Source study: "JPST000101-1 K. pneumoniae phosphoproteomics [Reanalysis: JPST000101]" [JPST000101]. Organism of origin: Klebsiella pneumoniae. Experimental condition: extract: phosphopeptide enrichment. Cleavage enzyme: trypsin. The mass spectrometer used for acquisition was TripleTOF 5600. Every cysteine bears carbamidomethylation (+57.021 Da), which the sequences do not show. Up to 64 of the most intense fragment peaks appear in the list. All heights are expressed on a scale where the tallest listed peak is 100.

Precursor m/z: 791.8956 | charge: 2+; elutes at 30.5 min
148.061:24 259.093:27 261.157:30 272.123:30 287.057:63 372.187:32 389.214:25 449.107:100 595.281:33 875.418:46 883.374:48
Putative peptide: GDVVSHIASDNVQGGK (0.90)
Modified residues: none; Formula: C65H107N21O25; Intensity explained: 43%; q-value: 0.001; Measured neutral mass: 1581.777 Da; Order not shown by the fragments: G1-V3, V4-H6, A8-V12, G14-K16
Assigned peaks: {"875.42": "y9+", "595.28": "b6+", "372.19": "y4-NH3+", "272.12": "b3+", "261.16": "y3+", "389.21": "y4+"}